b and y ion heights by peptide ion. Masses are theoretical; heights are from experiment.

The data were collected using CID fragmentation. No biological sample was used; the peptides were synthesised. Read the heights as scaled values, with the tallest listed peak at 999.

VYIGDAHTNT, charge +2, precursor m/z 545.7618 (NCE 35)
263.14 589 b2
329.64 20 y6^2
335.16 20 y3
376.22 150 b3
378.69 20 b7^2
414.70 200 y8^2
429.21 20 b8^2
433.24 60 b4
472.22 80 y4
486.23 130 b9^2
496.23 60 y9^2
619.31 10 b6
658.28 60 y6
715.30 619 y7
756.37 40 b7
828.38 999 y8
857.42 10 b8
971.46 30 b9

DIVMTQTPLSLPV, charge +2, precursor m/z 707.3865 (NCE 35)
215.14 340 y2
229.12 40 b2
328.19 240 b3
415.26 30 y4
459.23 140 b4
560.27 190 b5
625.39 500 y6
688.33 649 b6
726.44 729 y7
789.38 350 b7
854.50 160 y8
955.55 360 y9
999.52 130 b9
1086.59 280 y10
1185.65 20 y11
1199.63 999 b11

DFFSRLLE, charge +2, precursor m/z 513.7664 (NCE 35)
148.06 120 y1
261.14 260 y2
263.10 410 b2
327.16 20 b5^2
374.23 100 y3
382.72 360 y6^2
383.70 549 b6^2
410.17 210 b3
440.24 470 b7^2
497.20 270 b4
530.33 70 y4
617.36 370 y5
653.30 110 b5
764.43 979 y6
766.39 430 b6
879.47 999 b7

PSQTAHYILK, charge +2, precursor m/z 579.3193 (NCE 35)
185.09 70 b2
260.20 230 y2
313.15 120 b3
373.28 130 y3
393.18 70 b7^2
414.20 120 b4
423.25 50 y7^2
449.72 210 b8^2
485.24 130 b5
487.28 290 y8^2
506.27 140 b9^2
530.79 959 y9^2
536.34 999 y4
622.29 230 b6
673.40 529 y5
744.44 450 y6
785.36 200 b7
845.49 719 y7
898.44 559 b8
973.55 320 y8
1011.53 579 b9
1060.58 220 y9

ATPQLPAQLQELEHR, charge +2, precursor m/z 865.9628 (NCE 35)
312.18 30 y2
441.22 20 y3
511.29 50 b5
554.30 30 y4
610.82 40 y10^2
667.36 60 y11^2
683.35 20 y5
731.39 10 y12^2
779.92 999 y13^2
811.41 30 y6
830.44 30 y14^2
924.49 30 y7
1052.55 20 y8
1177.62 10 b11
1220.64 470 y10
1333.72 30 y11
1419.75 10 b13